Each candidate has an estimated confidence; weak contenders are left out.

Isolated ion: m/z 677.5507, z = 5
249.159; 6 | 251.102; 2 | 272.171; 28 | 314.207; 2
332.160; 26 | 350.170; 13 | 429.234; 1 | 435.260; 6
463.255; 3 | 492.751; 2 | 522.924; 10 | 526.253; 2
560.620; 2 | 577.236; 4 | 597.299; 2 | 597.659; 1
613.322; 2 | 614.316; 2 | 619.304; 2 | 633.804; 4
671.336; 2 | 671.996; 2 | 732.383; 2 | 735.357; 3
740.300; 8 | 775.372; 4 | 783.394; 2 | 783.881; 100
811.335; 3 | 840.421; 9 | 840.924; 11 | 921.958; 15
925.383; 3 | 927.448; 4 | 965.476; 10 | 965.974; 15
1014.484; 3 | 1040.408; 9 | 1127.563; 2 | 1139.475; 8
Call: LNGHQLENHALKVSYIPDEQIAQGPENGRR (0.90)
Modifications: none
Elemental formula: C145H231N47O47
Intensity explained: 68%
Bond coverage: 8 of 29
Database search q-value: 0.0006
Source protein: Insulin-like growth factor 2 mRNA-binding protein 1 (IGF2BP1, Q9NZI8)
Species: Homo sapiens
Peak identities:
249.159; 6 "?" | 251.102; 2 "SY internal" | 272.171; 28 "?" | 314.207; 2 "?"
332.160; 26 "VSY-18 internal" | 350.170; 13 "VSY internal" | 429.234; 1 "?" | 435.260; 6 "?"
463.255; 3 "VSYI internal" | 492.751; 2 "y9^2" | 522.924; 10 "y14^3" | 526.253; 2 "?"
560.620; 2 "y15^3" | 577.236; 4 "?" | 597.299; 2 "?" | 597.659; 1 "?"
613.322; 2 "y11^2" | 614.316; 2 "b11^2" | 619.304; 2 "?" | 633.804; 4 "?"
671.336; 2 "?" | 671.996; 2 "?" | 732.383; 2 "?" | 735.357; 3 "y13^2"
740.300; 8 "?" | 775.372; 4 "b7-17" | 783.394; 2 "?" | 783.881; 100 "y14^2"
811.335; 3 "?" | 840.421; 9 "y15^2" | 840.924; 11 "y15^2 M+1" | 921.958; 15 "y16^2"
925.383; 3 "?" | 927.448; 4 "?" | 965.476; 10 "y17^2" | 965.974; 15 "y17^2 M+1"
1014.484; 3 "?" | 1040.408; 9 "?" | 1127.563; 2 "?" | 1139.475; 8 "?"
Likely interfering peptide: TLVDNAYSCDPR/2 at m/z 677.31, with 272.171 -> y2 | 314.207 -> b3 | 429.234 -> b4 | 577.236 -> y5 | 740.300 -> y6 | 811.335 -> y7 | 925.383 -> y8 | 1040.408 -> y9 | 1139.475 -> y10

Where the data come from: Source organism: Homo sapiens. Digestion enzyme: trypsin. Spectra from Q Exactive HF-X, fragmentation method HCD.